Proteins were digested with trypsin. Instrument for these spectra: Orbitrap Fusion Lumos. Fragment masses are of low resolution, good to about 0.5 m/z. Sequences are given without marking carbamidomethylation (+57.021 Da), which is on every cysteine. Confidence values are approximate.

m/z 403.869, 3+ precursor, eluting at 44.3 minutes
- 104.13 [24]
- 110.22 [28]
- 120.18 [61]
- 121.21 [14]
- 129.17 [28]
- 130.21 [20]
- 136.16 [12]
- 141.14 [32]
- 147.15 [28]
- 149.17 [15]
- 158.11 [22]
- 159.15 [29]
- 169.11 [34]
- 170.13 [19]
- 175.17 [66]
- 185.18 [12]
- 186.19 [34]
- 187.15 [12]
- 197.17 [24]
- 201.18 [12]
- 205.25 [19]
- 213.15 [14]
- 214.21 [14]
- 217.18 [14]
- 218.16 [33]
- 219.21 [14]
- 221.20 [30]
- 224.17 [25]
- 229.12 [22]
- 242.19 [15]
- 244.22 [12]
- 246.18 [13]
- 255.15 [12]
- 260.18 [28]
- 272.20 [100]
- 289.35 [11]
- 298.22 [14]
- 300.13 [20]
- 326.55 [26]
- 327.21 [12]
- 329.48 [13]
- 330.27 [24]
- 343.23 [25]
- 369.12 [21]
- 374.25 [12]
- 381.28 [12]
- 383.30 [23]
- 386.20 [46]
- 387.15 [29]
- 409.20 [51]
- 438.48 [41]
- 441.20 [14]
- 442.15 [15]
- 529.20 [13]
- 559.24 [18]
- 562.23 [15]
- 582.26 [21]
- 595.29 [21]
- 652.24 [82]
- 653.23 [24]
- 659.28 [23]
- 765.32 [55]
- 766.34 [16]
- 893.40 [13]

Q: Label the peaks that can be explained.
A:
104.13  imm M
110.22  imm H
158.11  a2 or y1-NH3
159.15  imm W
169.11  b2-NH3
175.17  y1
186.19  b2
205.25  y3++
218.16  y5+++
255.15  y2-NH3
272.20  y2
300.13  b3-NH3
383.30  y6++
409.20  y3
595.29  y4
652.24  y5
653.23  y5 13C
765.32  y6
766.34  y6 13C
893.40  y7

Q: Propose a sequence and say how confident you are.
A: ANMQLGWHPR
Match confidence: 0.99